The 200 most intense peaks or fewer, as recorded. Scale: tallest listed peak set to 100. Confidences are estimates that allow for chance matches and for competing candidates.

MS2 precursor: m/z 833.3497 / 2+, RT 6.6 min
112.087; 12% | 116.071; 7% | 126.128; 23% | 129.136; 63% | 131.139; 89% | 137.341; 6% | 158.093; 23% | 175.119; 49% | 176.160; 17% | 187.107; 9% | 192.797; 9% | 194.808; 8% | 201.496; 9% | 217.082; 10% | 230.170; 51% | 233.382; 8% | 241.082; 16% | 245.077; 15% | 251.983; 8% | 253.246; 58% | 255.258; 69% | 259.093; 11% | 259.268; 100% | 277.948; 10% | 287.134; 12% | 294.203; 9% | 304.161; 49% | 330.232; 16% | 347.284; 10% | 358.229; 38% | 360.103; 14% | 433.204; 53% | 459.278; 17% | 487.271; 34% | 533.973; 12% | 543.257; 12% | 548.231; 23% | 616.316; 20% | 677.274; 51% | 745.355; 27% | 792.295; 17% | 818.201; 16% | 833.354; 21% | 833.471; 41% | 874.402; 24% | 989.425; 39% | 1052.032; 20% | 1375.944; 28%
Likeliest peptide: [+229.1629]-QEEEEDEDEER [confident]
Modifications: a TMT 6/10/11-plex tag on the N-terminus
Formula: C62[13C]4H101N16[15N]O33
Calculated monoisotopic mass: 1664.6852 Da
Mass error: -0.2 ppm
Bonds covered: 10 of 10
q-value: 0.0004
Order taken from the database: none
Peak annotations: 112.087: imm(R-NH3) | 126.128: reporter | 129.136: reporter | 131.139: reporter | 158.093: y1-NH3 | 175.119: y1 | 217.082: internal ED-CO | 230.170: intact tag | 241.082: internal EE-H2O | 245.077: internal ED | 259.093: internal EE | 287.134: y2-NH3 | 304.161: y2 | 330.232: a1 | 358.229: b1 | 360.103: internal DED | 433.204: y3 | 459.278: a2 | 487.271: b2 | 548.231: y4 | 616.316: b3 | 677.274: y5 | 745.355: b4 | 792.295: y6 | 833.354: precursor 2+ | 874.402: b5 | 989.425: b6

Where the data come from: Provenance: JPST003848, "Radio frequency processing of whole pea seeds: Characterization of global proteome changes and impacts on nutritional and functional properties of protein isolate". The sample originates from Lathyrus oleraceus subsp. oleraceus. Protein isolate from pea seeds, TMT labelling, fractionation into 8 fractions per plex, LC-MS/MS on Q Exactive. Sample conditions: material: seed protein isolate. Proteolysis was carried out with trypsin. The data come from Q Exactive.